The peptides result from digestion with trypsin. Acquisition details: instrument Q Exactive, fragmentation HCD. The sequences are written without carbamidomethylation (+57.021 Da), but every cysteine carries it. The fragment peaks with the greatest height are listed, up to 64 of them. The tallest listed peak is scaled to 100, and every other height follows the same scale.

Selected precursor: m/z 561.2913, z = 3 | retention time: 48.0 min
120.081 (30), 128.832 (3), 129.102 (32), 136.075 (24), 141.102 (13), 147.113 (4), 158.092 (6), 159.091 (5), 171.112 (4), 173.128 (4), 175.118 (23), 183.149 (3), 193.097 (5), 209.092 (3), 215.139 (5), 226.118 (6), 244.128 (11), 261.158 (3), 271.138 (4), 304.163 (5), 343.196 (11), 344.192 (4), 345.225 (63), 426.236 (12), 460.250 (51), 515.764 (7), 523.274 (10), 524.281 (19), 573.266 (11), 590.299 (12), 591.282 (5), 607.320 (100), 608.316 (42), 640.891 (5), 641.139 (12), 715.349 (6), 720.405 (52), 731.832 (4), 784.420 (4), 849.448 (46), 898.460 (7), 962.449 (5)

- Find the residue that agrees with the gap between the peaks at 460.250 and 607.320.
  The gap is 147.070, which matches phenylalanine (F), residue mass 147.068.

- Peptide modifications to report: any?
  Yep: oxidation on M4 and a diglycine remnant of ubiquitin on K6.

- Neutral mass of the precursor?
  It is 1680.852 Da, since (m/z − 1.00728) × 3 gives that value.

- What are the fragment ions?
  y5 = 607.32; y3 = 345.23; y6 = 720.41; y4 = 460.25; y7 = 849.45; immonium F = 120.08; y1 = 175.12; y5-NH3 = 590.30; b4-CH4SO = 426.24; b5-H2O = 573.27; b2 = 244.13; b3 = 343.20; b7-CH4SO = 898.46; b2-H2O = 226.12; y1-NH3 = 158.09; b7 = 962.45; y5^2 = 304.16; b5 = 591.28; internal-GL = 171.11; internal-TK(+114.04) = 344.19; internal-LF = 261.16

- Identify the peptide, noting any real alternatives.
  KDVM(+15.99)TK(+114.04)ELFDGLR - secure, 99%

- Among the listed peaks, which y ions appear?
  y1, y3, y4, y5, y6 and y7.

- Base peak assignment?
  At m/z 607.320 the ion is y5, which denotes the last 5 residues (FDGLR), charge 1+.

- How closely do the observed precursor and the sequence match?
  The m/z calculates to 561.2908, so the error is +0.9 ppm.